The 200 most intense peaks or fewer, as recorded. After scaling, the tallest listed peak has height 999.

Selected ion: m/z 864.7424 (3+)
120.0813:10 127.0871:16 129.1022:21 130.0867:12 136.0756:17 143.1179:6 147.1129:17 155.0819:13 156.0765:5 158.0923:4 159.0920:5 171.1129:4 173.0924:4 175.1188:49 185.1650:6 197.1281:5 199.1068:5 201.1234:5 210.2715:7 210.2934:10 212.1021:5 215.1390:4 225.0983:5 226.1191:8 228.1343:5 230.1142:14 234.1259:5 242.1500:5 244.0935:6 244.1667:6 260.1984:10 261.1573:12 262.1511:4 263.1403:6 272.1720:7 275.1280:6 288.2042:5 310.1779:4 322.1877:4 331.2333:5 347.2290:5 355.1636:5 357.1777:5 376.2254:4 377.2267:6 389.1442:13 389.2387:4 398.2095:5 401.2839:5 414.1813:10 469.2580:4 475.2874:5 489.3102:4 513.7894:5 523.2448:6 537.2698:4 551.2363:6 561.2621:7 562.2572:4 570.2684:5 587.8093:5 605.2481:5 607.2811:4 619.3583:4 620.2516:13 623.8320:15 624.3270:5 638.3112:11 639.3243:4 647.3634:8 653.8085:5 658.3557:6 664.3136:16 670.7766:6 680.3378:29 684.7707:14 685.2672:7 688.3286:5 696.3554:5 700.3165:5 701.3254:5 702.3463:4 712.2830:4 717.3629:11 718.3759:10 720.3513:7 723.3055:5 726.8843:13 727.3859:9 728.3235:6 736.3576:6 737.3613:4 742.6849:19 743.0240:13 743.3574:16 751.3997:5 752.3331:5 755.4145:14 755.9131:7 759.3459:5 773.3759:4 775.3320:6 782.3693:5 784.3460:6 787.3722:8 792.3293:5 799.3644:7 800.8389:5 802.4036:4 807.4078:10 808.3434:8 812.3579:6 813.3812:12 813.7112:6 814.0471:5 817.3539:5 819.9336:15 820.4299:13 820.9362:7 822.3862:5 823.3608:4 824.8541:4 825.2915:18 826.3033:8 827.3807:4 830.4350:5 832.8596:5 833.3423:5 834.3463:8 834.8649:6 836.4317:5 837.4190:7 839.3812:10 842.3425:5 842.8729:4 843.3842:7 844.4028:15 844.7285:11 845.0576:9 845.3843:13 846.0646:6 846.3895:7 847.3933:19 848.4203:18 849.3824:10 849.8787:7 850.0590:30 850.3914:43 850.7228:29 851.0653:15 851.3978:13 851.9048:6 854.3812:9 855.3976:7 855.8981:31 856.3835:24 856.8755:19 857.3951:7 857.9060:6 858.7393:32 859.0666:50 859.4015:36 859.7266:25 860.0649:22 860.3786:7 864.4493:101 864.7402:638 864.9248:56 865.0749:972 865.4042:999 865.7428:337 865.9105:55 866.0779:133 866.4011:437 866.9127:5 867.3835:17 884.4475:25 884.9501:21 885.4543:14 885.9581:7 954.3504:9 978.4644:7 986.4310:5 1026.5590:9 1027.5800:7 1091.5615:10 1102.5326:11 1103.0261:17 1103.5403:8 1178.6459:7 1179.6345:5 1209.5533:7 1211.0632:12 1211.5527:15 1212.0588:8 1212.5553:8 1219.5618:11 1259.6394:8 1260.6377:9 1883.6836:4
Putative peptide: GPPDFSSDEEREPTPVLGSGAAAAGR, carrying a sodium ion in place of a proton (+21.982 Da) at an undetermined site, probability 0.40; alternatively another sequence or form, probability 0.60
Assignments:
- y1, 175.12
- y9, 717.36
- y10, 830.44
- y12, 1026.56
- y12++, 513.79
- y16++, 755.41
- y17++, 819.93
- y18++, 884.45
- y22++, 1102.53
- y24++, 1219.56
- y24+++, 813.38
- b2, 155.08
- b4, 389.14
- b8, 825.29
- b9, 954.35
- b11++, 620.25
- b12++, 684.77
- b25++, 1209.55
- y1-NH3, 158.09
- y24-NH3++, 1211.06
- b3-H2O, 234.13
- a2, 127.09
- parent-H2O+++, 858.74
- parent+++, 864.74
- immonium F, 120.08
- b12++ M+1, 685.27
- y16++ M+1, 755.91
- y24+++ M+1, 813.71
- y24+++ M+2, 814.05
- y17++ M+1, 820.43
- y17++ M+2, 820.94
- parent-H2O+++ M+1, 859.07
- parent-H2O+++ M+2, 859.40
- parent+++ M+1, 865.07
- parent+++ M+2, 865.40
- parent+++ M+3, 865.74
- y18++ M+1, 884.95
- y18++ M+2, 885.45
- y18++ M+3, 885.96
- y22++ M+1, 1103.03

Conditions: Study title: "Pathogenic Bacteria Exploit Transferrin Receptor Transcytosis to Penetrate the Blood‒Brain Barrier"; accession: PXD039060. Organism of origin: Homo sapiens. Conditions of this sample: strain: HBMEC (human brain microvascular endothelial cells). Proteolytic enzyme: trypsin. Acquired on Q Exactive HF with HCD.